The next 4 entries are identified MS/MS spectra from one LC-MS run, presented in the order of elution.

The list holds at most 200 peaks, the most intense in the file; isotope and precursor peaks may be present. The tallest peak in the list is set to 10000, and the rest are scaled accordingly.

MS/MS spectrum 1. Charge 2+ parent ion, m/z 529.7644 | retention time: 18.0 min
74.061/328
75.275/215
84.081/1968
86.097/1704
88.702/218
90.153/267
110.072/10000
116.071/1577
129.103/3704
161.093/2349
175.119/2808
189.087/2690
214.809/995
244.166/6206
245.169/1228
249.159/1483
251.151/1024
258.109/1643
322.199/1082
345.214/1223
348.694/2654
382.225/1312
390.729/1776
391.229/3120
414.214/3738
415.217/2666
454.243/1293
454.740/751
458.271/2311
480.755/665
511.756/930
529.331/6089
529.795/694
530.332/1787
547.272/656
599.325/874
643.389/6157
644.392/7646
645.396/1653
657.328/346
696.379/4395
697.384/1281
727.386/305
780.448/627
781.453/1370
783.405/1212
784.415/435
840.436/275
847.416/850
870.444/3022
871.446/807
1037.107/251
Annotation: 110.07 [imm H], 696.38 [y6], 870.44 [y8], 175.12 [y1], 189.09 [b2], 348.69 [y6++], 161.09 [a2], 86.10 [imm L/I], 258.11 [b3-H2O], 697.38 [y6 13C], 783.41 [y7], 599.33 [y5], 871.45 [y8 13C], 784.42 [y7 13C], 74.06 [imm T]
Ranked matches:
1) STSSPSLHSR (99%)
Molecular formula: C42H71N15O17
Calculated mass: 1057.5152 Da
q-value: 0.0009
Measured neutral mass: 1057.514 Da

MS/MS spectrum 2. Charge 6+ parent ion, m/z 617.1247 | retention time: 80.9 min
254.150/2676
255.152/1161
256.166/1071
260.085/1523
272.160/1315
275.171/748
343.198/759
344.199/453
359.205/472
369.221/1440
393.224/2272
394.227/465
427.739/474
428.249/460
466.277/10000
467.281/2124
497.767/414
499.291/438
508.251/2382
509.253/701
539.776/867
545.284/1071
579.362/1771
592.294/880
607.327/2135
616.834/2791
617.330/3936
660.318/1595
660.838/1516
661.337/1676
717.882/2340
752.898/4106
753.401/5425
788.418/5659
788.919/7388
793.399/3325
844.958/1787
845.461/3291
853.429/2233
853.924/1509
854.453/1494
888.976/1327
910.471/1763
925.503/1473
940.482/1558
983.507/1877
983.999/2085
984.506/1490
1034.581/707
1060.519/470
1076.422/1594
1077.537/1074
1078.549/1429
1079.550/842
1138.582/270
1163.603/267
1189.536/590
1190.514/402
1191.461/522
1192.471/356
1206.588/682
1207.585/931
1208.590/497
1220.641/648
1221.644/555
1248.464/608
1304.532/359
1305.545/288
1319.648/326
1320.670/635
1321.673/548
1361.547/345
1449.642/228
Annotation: 793.40 [y6], 508.25 [y4], 393.22 [y3], 853.43 [y14++], 607.33 [y5], 983.51 [y16++], 853.92 [y14++ 13C], 1034.58 [y8], 509.25 [y4 13C], 1220.64 [y10], 1221.64 [y10 13C], 394.23 [y3 13C], 1163.60 [y9]
Ranked matches:
1) FSGDLDDQTCREDLHFLFSNHGEIKWVDFAR (90%)
Molecular formula: C165H237N45O51S
Calculated mass: 3696.7056 Da
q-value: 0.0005
Measured neutral mass: 3696.705 Da
Further peaks fit a co-eluting peptide: SVLQAAAAAAASMQLPPPR/3 at m/z 617.34, with 369.22 [y3], 428.25 [b4], 466.28 [y4], 499.29 [b5], 579.36 [y5]

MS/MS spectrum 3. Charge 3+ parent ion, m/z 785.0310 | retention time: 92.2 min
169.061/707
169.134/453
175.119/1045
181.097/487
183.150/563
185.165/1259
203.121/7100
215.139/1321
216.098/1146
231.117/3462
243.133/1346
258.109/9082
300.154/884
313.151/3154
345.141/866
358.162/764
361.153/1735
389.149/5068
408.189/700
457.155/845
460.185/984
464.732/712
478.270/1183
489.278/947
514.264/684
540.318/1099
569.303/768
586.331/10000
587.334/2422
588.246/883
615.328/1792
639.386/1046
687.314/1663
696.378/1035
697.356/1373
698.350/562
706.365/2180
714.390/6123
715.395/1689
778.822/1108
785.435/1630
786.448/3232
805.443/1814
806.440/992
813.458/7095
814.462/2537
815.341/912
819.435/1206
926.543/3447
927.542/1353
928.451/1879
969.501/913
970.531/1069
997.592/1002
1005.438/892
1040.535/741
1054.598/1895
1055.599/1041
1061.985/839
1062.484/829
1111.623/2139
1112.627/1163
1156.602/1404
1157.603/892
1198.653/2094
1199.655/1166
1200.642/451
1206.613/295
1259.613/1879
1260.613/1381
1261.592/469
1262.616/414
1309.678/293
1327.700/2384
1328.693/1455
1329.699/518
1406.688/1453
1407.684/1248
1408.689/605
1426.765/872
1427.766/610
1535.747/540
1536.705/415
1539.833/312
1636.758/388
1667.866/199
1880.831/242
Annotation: 203.12 [a2], 231.12 [b2], 1259.61 [y11], 615.33 [y5], 1406.69 [y12], 1156.60 [y10], 1260.61 [y11 13C], 1407.68 [y12 13C], 478.27 [y4], 970.53 [y8], 1005.44 [y17++], 1157.60 [y10 13C], 1061.99 [y18++], 1062.48 [y18++ 13C], 1408.69 [y12 13C2], 1535.75 [y13], 1636.76 [y14], 1880.83 [y16]
Ranked matches:
1) MVIEDETEFCGEELLHSMLK (99%)
Molecular formula: C101H161N23O35S3
Calculated mass: 2352.0688 Da
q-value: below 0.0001
Measured neutral mass: 2352.071 Da

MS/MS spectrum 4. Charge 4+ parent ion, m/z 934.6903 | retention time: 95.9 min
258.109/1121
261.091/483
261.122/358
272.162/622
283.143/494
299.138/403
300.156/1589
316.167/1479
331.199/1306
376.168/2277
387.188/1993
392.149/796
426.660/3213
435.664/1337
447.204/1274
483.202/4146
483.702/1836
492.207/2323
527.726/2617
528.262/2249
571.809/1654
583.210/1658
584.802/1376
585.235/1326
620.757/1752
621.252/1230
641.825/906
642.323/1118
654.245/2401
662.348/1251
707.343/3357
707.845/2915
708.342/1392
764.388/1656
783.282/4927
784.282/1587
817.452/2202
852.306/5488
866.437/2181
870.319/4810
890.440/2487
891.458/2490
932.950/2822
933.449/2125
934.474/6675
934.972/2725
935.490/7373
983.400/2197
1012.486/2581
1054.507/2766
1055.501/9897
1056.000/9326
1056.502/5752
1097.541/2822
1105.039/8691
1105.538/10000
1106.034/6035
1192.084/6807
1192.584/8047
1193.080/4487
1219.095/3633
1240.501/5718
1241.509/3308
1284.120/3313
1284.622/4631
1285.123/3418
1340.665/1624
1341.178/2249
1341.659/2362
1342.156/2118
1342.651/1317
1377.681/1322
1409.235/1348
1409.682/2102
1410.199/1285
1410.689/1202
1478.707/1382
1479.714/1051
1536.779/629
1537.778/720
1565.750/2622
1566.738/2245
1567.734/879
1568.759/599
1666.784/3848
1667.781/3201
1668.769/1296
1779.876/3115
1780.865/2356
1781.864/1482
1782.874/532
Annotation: 1105.54 [y19++ 13C], 1105.04 [y19++], 1192.58 [y21++ 13C], 1192.08 [y21++], 1106.03 [y19++ 13C2], 1240.50 [b12], 852.31 [b8-H2O], 783.28 [b7], 870.32 [b8], 1284.62 [y23++ 13C], 1193.08 [y21++ 13C2], 483.20 [b9-H2O++], 1666.78 [y14], 1285.12 [y23++ 13C2], 1284.12 [y23++], 1241.51 [b12 13C], 426.66 [b8-H2O++], 1667.78 [y14 13C], 1779.88 [y15], 1054.51 [y18++], 1565.75 [y13], 527.73 [b10++], 890.44 [y15++], 654.25 [b6], 1341.66 [y24++], 1780.87 [y15 13C], 492.21 [b9++], 983.40 [b9], 1342.16 [y24++ 13C], 387.19 [internal-EEK], 483.70 [b9-H2O++ 13C], 620.76 [b12++], 583.21 [b5], 300.16 [internal-LAD], 784.28 [b7 13C], 1781.86 [y15 13C2], 1478.71 [y12], 435.66 [b8++], 585.24 [b11++], 1342.65 [y24++ 13C2], 331.20 [y3], 258.11 [internal-QE], 1479.71 [y12 13C], 392.15 [b7++], 272.16 [internal-SLA], 1568.76 [y29-NH3++], 1782.87 [y15 13C3]
Ranked matches:
1) HSDNEAESLADALSSTTNILTSDLFEEEKQESPK (90%)
Molecular formula: C156H247N41O65
Calculated mass: 3734.7283 Da
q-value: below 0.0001
Measured neutral mass: 3734.732 Da

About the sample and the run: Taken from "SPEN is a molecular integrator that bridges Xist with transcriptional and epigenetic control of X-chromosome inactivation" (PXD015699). Sample origin: Mus musculus. Sample details: material: nuclear extract; extract: GFP-trap immunoprecipitate. Proteolysis was carried out with trypsin. Spectra from Q Exactive HF-X, fragmentation method HCD.